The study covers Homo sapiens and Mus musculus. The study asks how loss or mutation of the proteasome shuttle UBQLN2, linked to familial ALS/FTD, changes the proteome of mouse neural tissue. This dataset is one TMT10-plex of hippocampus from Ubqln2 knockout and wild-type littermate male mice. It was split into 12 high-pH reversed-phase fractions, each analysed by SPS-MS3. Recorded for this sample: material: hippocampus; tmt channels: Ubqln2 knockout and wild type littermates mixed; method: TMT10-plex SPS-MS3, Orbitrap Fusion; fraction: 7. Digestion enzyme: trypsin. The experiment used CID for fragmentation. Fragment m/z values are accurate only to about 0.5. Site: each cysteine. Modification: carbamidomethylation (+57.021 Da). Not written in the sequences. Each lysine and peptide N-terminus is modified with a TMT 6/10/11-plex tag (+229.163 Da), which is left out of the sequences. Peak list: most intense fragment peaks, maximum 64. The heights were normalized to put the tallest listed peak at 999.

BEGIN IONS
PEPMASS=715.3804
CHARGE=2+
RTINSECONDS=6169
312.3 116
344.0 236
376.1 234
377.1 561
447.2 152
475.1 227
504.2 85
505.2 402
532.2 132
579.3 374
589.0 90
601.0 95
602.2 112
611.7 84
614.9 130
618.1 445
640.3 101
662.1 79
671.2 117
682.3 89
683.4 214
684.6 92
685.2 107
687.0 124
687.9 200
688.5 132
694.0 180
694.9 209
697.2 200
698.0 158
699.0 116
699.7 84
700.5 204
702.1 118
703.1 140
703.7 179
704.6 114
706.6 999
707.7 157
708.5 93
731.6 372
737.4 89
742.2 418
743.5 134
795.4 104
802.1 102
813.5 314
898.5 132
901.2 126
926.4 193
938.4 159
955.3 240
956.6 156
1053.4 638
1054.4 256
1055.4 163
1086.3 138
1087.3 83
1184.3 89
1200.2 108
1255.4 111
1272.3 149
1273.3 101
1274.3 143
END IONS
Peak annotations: 377.1 y3, 955.3 y9, 1086.3 y10, 344.0 b1, 475.1 b2, 532.2 b3, 742.2 b5, 938.4 b7, 1053.4 b8, 1184.3 b9, 1255.4 b10, 671.2 y6-NH3, 447.2 a2, 706.6 parent-H2O^2+, 1054.4 b8 iso1, 1087.3 y10 iso1
Interpretation: NMGPLPVDMAR, probability 99%
Mods: only the fixed ones
Molecular formula: C58[13C]4H105N16[15N]O17S2
Precursor error: +2.9 ppm
Share of listed intensity explained: 37%
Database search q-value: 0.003